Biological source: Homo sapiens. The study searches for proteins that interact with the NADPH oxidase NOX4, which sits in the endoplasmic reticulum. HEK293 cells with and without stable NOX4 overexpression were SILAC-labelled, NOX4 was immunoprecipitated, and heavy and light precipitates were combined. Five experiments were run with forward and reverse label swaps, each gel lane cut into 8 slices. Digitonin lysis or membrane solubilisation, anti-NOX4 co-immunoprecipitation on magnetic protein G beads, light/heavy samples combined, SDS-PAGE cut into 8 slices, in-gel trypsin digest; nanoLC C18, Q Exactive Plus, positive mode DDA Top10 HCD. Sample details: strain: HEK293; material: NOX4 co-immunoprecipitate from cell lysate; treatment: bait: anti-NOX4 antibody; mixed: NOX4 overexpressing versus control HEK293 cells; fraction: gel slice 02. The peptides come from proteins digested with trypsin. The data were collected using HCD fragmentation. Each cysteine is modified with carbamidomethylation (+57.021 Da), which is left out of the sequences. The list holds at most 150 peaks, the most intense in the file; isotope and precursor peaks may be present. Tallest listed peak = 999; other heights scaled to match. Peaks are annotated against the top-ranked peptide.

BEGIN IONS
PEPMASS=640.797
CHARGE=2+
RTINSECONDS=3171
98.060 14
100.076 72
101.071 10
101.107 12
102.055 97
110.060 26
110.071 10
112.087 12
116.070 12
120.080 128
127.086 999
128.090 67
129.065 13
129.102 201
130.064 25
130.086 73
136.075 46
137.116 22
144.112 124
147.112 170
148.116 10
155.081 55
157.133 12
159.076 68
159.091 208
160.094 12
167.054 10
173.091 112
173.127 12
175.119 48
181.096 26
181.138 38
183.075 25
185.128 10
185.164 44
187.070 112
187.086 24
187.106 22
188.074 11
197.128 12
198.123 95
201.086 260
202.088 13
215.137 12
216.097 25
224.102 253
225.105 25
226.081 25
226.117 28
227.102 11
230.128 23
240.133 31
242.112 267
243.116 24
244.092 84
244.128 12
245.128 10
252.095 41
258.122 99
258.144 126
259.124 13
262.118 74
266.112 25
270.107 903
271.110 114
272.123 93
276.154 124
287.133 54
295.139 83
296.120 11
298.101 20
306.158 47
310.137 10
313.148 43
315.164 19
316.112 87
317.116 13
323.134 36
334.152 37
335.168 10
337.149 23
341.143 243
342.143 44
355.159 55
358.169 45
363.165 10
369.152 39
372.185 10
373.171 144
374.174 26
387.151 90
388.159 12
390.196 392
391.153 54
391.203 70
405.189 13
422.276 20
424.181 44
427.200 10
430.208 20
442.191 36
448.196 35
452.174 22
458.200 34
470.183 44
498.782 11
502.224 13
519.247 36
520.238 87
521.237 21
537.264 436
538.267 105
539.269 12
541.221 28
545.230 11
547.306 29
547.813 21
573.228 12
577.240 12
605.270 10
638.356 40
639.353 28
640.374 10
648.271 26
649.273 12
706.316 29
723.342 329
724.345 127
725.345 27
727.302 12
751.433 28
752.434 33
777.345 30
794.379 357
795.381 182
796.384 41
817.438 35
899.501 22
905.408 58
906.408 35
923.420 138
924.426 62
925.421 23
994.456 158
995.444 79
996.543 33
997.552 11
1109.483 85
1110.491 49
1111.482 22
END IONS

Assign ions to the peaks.
immonium K (101.107) | immonium E (102.055) | immonium F (120.080) | y1-18 (129.102) | y1-17 (130.086) | a1 (144.112) | y1 (147.112) | y1+i (148.116) | int. DA-28 (159.076) | immonium W (159.091) | immonium W+i (160.094) | int. AE-28 (173.091) | int. AE-18 (183.075) | int. DA (187.070) | int. DA+i (188.074) | int. AE (201.086) | int. AE+i (202.088) | int. NE-28 (216.097) | int. NE-18 (226.081) | int. AW-28 (230.128) | int. NE (244.092) | int. AW (258.122) | y2-18 (258.144) | int. AW+i (259.124) | int. FN (262.118) | b2-17 (270.107) | b2-17+i (271.110) | int. AEA (272.123) | y2 (276.154) | b2 (287.133) | int. DAE-18 (298.101) | int. WF-28 (306.158) | int. DAE (316.112) | int. DAE+i (317.116) | int. WF (334.152) | b3-17 (341.143) | b3-17+i (342.143) | b3 (358.169) | y3-18 (372.185) | y3-17 (373.171) | y3-17+i (374.174) | int. DAEA (387.151) | int. DAEA+i (388.159) | y3 (390.196) | y3+i (391.203) | int. AWF (405.189) | int. WFN (448.196) | int. AEAW (458.200) | b4-17 (470.183) | y4-17 (520.238) | y4-17+i (521.237) | y4 (537.264) | y4+i (538.267) | y4+2i (539.269) | b5-17 (541.221) | int. WFNE (577.240) | y5-17 (706.316) | y5 (723.342) | y5+i (724.345) | y5+2i (725.345) | b6-17 (727.302) | y6-17 (777.345) | y6 (794.379) | y6+i (795.381) | y6+2i (796.384) | y7-18 (905.408) | y7-18+i (906.408) | y7 (923.420) | y7+i (924.426) | y7+2i (925.421) | y8 (994.456) | y9 (1109.483) | y9+i (1110.491)

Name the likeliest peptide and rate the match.
(+43.01)-KDAEAWFNEK
Estimated probability: 99%

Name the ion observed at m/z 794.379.
Identity of m/z 794.379: y6 - the last 6 residues (AWFNEK), charge 1+.

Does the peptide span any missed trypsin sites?
1 left uncut: after K1.

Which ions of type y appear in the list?
y1, y2, y3, y4, y5, y6, y7, y8 and y9.